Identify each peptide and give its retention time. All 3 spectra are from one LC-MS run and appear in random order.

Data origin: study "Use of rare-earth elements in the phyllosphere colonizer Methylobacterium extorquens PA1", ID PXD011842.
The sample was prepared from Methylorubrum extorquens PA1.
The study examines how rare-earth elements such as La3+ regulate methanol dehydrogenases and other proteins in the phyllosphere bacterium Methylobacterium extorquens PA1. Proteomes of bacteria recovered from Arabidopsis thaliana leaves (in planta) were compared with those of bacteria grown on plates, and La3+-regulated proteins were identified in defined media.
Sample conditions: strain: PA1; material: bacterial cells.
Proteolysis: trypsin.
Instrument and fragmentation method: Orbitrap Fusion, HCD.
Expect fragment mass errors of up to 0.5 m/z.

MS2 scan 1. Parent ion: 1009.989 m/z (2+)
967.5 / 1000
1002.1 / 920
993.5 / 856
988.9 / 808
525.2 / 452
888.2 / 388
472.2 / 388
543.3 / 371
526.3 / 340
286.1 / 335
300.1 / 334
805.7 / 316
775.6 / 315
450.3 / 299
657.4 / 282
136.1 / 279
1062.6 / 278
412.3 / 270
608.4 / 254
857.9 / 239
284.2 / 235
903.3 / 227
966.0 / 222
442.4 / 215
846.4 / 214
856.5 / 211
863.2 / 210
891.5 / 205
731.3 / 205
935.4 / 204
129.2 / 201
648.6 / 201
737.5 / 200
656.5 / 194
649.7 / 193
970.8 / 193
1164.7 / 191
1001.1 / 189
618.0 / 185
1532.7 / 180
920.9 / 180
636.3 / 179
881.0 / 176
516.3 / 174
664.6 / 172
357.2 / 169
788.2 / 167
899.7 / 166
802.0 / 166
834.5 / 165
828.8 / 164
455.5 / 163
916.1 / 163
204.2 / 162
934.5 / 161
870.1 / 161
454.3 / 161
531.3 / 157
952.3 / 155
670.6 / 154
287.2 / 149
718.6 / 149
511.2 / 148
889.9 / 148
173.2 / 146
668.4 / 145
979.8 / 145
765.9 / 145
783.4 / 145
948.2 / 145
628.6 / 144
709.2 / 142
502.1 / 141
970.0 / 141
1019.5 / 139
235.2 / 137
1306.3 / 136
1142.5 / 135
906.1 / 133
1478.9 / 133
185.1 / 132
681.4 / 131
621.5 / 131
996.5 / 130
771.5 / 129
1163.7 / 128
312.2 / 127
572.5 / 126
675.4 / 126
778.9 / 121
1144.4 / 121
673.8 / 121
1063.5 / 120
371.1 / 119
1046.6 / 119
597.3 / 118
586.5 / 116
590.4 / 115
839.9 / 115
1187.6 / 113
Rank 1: TAIADAIAETGAESPK[+43.0058]DMGK
Match confidence: high
Other contenders: nothing close
Peak labels: 525.2 (b6-H2O); 472.2 (b5); 543.3 (b6); 286.1 (b3); 805.7 (y7); 450.3 (y4); 1062.6 (y10); 856.5 (b9); 129.2 (y1-H2O); 656.5 (b7); 1001.1 (precursor-H2O^2+); 357.2 (b4); 204.2 (y2); 934.5 (y8); 454.3 (b5-H2O); 173.2 (b2); 621.5 (y5); 996.5 (b11-H2O); 1163.7 (y11); 1063.5 (y10 isotope)
Recorded at 65.3 min

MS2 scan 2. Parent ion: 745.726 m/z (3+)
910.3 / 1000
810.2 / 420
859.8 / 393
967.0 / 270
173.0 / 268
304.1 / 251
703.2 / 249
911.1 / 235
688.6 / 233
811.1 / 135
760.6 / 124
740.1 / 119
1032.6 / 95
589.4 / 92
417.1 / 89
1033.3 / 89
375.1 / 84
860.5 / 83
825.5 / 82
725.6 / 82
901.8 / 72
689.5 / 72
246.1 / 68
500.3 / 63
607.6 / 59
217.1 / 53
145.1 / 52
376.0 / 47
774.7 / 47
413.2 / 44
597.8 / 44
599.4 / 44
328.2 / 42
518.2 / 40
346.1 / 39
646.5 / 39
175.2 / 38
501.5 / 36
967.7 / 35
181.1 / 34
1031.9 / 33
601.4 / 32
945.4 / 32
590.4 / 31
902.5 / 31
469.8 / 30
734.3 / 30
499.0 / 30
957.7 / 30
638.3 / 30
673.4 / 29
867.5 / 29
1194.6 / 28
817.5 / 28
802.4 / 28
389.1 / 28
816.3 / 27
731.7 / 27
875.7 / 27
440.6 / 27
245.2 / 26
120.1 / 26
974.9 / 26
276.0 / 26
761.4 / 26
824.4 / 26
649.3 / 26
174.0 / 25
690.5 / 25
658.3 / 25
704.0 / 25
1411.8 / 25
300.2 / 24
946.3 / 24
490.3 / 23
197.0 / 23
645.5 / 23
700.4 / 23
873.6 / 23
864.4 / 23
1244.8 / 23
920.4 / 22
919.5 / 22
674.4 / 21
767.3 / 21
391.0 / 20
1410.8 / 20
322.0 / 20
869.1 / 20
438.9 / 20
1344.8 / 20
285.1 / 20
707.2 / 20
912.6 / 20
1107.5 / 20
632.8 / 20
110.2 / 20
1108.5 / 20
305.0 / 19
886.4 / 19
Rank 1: [+43.0058]-EMLTVVDRPVVQHVVDEAR
Match confidence: high
Other contenders: nothing close
Peak labels: 910.3 (y16^2+); 810.2 (y14^2+); 859.8 (y15^2+); 967.0 (y17^2+); 173.0 (b1); 304.1 (b2); 703.2 (y12^2+); 688.6 (y18^3+ or y6); 760.6 (y13^2+); 740.1 (precursor-H2O^3+); 589.4 (y5); 417.1 (b3 or y11^3+); 375.1 (y3); 825.5 (y7); 246.1 (y2); 500.3 (b4-H2O); 145.1 (a1); 518.2 (b4); 175.2 (y1); 590.4 (y5 isotope); 389.1 (a3); 276.0 (a2); 873.6 (b15^2+); 1410.8 (b12)
Recorded at 73.1 min

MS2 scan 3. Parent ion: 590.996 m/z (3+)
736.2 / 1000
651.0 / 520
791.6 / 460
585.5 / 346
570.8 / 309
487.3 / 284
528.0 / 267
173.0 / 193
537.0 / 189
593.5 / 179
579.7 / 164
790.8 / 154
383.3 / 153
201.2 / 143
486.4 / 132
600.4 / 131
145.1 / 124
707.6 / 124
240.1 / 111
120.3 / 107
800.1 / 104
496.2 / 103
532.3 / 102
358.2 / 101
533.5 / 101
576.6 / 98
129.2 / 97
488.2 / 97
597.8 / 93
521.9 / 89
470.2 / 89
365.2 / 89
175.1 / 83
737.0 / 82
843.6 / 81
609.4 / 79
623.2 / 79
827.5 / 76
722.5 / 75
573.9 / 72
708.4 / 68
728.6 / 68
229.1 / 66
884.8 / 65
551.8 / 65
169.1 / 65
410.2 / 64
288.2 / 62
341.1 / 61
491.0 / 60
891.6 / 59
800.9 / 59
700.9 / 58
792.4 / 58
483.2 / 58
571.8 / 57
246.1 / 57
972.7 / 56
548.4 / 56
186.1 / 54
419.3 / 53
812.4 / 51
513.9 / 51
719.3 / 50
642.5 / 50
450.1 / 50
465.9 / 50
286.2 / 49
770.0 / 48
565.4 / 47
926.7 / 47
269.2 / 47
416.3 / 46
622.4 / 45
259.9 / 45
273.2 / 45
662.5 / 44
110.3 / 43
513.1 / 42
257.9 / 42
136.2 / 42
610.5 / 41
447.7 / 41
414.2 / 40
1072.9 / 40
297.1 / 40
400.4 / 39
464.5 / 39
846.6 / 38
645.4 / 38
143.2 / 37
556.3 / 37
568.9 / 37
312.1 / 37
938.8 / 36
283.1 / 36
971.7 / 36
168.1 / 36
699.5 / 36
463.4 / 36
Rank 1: [+43.0058]-EQGIDLTKDKLALQR
Match confidence: high
Other contenders: nothing close
Peak labels: 736.2 (y13^2+); 651.0 (y11^2+); 487.3 (y4); 173.0 (b1); 537.0 (y9^2+); 593.5 (y10^2+); 486.4 (y8^2+); 600.4 (y5); 145.1 (a1); 707.6 (y12^2+); 800.1 (y14^2+); 358.2 (b3); 488.2 (y4 isotope); 470.2 (y4-NH3); 175.1 (y1); 843.6 (y7); 728.6 (y6); 286.2 (y2-NH3); 416.3 (y3); 273.2 (a2); 283.1 (b2-H2O)
Recorded at 55.2 min